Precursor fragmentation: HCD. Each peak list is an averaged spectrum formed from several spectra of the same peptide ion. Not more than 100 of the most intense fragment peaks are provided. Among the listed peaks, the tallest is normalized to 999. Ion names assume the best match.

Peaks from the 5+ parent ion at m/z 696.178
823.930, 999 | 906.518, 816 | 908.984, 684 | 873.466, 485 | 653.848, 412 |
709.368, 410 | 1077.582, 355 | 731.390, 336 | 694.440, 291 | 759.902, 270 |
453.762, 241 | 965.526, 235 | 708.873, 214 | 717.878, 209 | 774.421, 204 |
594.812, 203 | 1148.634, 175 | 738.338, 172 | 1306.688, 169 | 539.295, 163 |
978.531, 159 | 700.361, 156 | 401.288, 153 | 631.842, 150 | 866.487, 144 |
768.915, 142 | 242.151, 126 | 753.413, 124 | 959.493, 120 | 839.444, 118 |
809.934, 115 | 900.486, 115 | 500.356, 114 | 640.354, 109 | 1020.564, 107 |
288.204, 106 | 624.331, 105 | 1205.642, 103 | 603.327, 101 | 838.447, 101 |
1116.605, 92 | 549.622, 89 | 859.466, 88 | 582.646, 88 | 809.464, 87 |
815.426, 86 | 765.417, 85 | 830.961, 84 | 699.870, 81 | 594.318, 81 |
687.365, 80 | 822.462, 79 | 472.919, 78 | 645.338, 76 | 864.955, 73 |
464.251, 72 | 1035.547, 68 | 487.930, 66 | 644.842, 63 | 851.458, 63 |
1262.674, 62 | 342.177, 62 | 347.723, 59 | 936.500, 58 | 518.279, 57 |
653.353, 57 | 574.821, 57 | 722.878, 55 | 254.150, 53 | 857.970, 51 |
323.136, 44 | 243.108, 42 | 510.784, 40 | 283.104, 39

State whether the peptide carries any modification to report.
No reportable modification.

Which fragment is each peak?
internal LQ = 242.151, internal NQ = 243.108, y2 = 288.204, b4 = 342.177, y6^2 = 347.723, y3 = 401.288, y8^2 = 453.762, b13^3 = 464.251, b14^3 = 487.930, y4 = 500.356, y9^2 = 510.784, b10^2 = 518.279, y10^2 = 539.295, b16^3 = 549.622, b11^2 = 574.821, b17^3 = 582.646, y11-H2O^2 = 594.318, y11-NH3^2 = 594.812, y11^2 = 603.327, b12^2 = 631.842, y12-H2O^2 = 644.842, y12-NH3^2 = 645.338, y12^2 = 653.848, b13-NH3^2 = 687.365, y6 = 694.440, y13-H2O^2 = 708.873, y13-NH3^2 = 709.368, y13^2 = 717.878, b14-NH3^2 = 722.878, b14^2 = 731.390, b15^2 = 759.902, y14-H2O^2 = 765.417, y14^2 = 774.421, y7 = 809.464, b16-NH3^2 = 815.426, b16^2 = 823.930, y15^2 = 830.961, y16-NH3^2 = 857.970, b17-NH3^2 = 864.955, y16^2 = 866.487, b17^2 = 873.466, y8 = 906.518, b18^2 = 908.984, b19^2 = 965.526, b9 = 978.531, y9 = 1020.564, b10 = 1035.547, y10 = 1077.582, b11 = 1148.634, y11 = 1205.642, b12 = 1262.674, y12 = 1306.688

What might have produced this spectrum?
#1 AAAQPHRFVGINQAGQVALLQTQGNPDGHVILR (confidence 99%)

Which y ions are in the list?
y2, y3, y4, y6, y7, y8, y9, y10, y11, y12, y13, y14, y15 and y16.